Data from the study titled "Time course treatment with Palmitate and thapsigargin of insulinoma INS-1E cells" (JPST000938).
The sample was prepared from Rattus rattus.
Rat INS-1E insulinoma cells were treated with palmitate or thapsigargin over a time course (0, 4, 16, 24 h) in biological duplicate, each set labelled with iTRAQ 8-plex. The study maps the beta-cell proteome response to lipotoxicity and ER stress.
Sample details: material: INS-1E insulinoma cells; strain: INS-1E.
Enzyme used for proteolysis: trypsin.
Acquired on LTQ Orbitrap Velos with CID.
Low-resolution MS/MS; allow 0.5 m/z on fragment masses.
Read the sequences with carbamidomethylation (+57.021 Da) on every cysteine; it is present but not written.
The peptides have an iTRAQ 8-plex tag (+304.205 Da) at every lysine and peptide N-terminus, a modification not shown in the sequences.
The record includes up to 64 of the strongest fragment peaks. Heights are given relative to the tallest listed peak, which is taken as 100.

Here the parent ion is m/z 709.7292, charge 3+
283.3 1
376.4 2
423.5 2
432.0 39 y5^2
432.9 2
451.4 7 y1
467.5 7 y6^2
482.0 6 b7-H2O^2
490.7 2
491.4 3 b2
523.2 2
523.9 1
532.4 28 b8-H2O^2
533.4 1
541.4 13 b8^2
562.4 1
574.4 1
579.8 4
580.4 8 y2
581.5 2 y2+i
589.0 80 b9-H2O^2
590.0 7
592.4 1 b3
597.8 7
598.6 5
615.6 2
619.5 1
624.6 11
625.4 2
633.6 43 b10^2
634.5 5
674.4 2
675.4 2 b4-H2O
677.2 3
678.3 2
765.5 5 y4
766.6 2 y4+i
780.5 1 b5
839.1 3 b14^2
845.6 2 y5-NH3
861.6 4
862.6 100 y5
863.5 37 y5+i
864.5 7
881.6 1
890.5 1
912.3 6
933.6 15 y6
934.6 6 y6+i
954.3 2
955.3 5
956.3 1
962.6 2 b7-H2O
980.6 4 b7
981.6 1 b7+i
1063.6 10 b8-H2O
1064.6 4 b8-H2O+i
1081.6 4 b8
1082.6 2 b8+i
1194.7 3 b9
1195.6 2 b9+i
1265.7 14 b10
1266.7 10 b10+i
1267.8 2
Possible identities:
1. ADTTSTVTLAPGQEK: 99%
Mods: only the fixed ones
Formula: C77[13C]14H155N23[15N]2O32
Matched intensity: 83%
Cleavages seen: 10 of 14